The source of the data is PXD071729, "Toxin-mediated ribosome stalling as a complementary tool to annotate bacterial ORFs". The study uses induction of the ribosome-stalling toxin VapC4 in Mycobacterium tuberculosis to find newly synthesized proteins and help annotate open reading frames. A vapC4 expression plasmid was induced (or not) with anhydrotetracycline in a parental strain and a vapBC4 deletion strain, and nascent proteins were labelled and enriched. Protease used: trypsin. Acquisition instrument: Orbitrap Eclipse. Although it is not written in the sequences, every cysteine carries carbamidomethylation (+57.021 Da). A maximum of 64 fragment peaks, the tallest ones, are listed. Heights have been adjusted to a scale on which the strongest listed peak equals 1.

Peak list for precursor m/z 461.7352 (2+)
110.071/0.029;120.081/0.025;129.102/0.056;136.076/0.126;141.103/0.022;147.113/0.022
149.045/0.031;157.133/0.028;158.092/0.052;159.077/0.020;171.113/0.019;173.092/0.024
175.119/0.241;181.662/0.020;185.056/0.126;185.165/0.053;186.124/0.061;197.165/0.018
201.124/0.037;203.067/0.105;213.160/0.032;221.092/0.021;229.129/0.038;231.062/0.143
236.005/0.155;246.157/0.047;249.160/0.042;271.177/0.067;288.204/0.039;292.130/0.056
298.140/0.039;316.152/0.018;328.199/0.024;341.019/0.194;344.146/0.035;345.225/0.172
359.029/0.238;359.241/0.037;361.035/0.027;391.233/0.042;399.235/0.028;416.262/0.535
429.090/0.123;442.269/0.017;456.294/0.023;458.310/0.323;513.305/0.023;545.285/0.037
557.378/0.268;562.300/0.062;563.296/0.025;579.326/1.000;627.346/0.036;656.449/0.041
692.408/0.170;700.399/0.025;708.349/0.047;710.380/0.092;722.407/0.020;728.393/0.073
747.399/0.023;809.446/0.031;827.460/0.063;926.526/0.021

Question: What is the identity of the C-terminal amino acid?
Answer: Arginine (R)

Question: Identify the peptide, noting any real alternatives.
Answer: DDIYGALR (high)

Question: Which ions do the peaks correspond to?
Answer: 175.119 is y1 +R, 288.204 is y2 +L, 359.241 is y3 +A, 416.262 is y4 +G, 579.326 is y5 +Y, 692.408 is y6 +I, 231.062 is b2 +DD, 344.146 is b3 +I, 158.092 is y1-NH3, 271.177 is y2-NH3, 399.235 is y4-NH3, 562.300 is y5-NH3, 203.067 is a2, 316.152 is a3, 221.092 is int(YG), 292.130 is int(YGA), 136.076 is immonium Y
Probably mixed in: KIAEAGGTVVLVAR [z=3] - 246.157 is y2, 345.225 is y3, 442.269 is b4, 458.310 is y4, 513.305 is b5, 557.378 is y5, 627.346 is b7, 656.449 is y6, 728.393 is b8, 827.460 is b9, 926.526 is b10